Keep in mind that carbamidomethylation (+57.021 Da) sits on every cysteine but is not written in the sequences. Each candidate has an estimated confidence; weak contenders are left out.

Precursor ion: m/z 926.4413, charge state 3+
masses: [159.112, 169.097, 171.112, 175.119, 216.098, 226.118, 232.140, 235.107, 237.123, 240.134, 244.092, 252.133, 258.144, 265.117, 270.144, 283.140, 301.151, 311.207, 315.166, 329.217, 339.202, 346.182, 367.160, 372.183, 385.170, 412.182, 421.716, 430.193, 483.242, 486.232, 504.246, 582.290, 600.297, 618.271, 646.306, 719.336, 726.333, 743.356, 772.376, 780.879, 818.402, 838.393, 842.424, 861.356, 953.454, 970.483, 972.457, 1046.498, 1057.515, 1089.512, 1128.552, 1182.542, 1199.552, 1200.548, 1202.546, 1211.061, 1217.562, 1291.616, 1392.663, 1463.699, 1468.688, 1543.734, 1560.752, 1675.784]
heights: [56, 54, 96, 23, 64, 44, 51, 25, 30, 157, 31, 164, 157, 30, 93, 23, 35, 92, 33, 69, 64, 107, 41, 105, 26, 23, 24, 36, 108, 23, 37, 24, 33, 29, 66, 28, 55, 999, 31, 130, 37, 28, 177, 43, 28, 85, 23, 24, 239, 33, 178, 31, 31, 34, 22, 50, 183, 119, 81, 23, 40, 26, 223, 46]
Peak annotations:
175.119,y1 +R
232.140,y2 +G
346.182,y3 +N
483.242,y4 +H
646.306,y5 +Y
743.356,y6 +P
372.183,y6++
842.424,y7 +V
421.716,y7++
970.483,y8 +Q
1057.515,y9 +S
1128.552,y10 +A
1291.616,y11 +Y
1392.663,y12 +T
1463.699,y13 +A
1560.752,y14 +P
780.879,y14++
1675.784,y15 +D
838.393,y15++
1089.512,y20++
1182.542,y22++ +GE
1211.061,y23++ +G
171.112,b2 +IG
258.144,b3 +S
600.297,b7
1217.562,b13
726.333,y6-NH3
953.454,y8-NH3
1543.734,y14-NH3
1202.546,y23-NH3++
240.134,b3-H2O
339.202,b4-H2O
582.290,b7-H2O
1199.552,b13-H2O
1468.688,b16-H2O
169.097,internal-PA
216.098,internal-TN
235.107,internal-YA
237.123,internal-TY-CO
244.092,internal-GGE
252.133,internal-PAT-H2O
265.117,internal-TY
270.144,internal-PAT
301.151,internal-GSVG
315.166,internal-NSL
385.170,internal-DPAT
430.193,internal-NSLD
504.246,internal-PATYA
1200.548,b13-H2O M+1
Suggested sequence: IGSVGGESTNSLDPATYASQVPYHNGR (99%)
PTMs: none | Molecular formula: C118H181N35O43 | Monoisotopic mass: 2776.3052 Da | Precursor error: -1.1 ppm | Taxon: Ruegeria pomeroyi | Order not fixed by the main ion series: I1-G2, G6-E7, S8-L12

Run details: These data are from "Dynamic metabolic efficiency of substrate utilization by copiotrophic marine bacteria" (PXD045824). Species listed for the study: Alteromonas macleodii and Ruegeria pomeroyi DSS-3. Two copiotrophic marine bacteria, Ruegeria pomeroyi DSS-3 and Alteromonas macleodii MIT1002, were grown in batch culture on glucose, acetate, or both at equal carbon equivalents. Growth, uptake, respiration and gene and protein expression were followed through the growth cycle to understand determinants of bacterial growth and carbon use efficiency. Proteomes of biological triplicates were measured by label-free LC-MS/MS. The protein sample was treated with trypsin for digestion. Spectra from Orbitrap Fusion.